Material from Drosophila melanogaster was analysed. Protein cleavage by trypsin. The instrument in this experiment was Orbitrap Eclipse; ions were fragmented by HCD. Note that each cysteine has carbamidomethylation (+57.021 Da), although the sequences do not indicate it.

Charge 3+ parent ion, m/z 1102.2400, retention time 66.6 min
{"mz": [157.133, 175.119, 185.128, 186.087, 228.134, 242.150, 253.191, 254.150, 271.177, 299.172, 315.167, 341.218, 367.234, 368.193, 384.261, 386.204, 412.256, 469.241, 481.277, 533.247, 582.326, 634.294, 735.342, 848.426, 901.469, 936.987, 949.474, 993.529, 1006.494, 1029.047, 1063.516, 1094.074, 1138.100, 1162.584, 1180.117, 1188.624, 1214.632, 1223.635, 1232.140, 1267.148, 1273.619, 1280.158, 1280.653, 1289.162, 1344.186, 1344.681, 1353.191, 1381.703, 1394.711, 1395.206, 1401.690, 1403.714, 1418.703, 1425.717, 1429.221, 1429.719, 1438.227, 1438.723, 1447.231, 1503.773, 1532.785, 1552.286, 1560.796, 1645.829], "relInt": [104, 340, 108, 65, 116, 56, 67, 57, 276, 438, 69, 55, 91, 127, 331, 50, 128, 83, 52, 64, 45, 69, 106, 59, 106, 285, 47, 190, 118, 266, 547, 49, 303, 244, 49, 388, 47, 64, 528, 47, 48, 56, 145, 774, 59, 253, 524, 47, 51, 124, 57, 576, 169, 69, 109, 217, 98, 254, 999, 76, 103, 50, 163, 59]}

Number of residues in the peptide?
32 amino acid residues.

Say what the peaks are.
175.12 [y1] | 533.25 [y4] | 634.29 [y5] | 735.34 [y6] | 848.43 [y7] | 949.47 [y8] | 1006.49 [y9] | 1063.52 [y10] | 1162.58 [y11] | 1418.70 [y13] | 1645.83 [y15] | 901.47 [y16 2+] | 936.99 [y17 2+] | 993.53 [y18 2+] | 1029.05 [y19 2+] | 1138.10 [y21 2+] | 1188.62 [y22 2+] | 1232.14 [y23 2+] | 1289.16 [y24 2+] | 1353.19 [y25 2+] | 1403.71 [y26 2+] | 1447.23 [y27 2+] | 1560.80 [y30 2+] | 185.13 [b2] | 242.15 [b3] | 299.17 [b4] | 412.26 [b5] | 1503.77 [b16] | 1273.62 [y12-NH3] | 1094.07 [y20-NH3 2+] | 1180.12 [y22-NH3 2+] | 1223.64 [y23-NH3 2+] | 1280.16 [y24-H2O 2+] | 1280.65 [y24-NH3 2+] | 1344.19 [y25-H2O 2+] | 1344.68 [y25-NH3 2+] | 1394.71 [y26-H2O 2+] | 1395.21 [y26-NH3 2+] | 1438.23 [y27-H2O 2+] | 1438.72 [y27-NH3 2+] | 1552.29 [y30-NH3 2+] | 481.28 [b6-H2O] | 582.33 [b7-H2O] | 157.13 [a2] | 271.18 [a4] | 384.26 [a5] | 186.09 [int AGG] | 228.13 [int NI] | 315.17 [int GGLS]

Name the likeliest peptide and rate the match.
LAGGLSTQNSTAFAIARNIQQVGGTLTTWGDR (prob. 99%)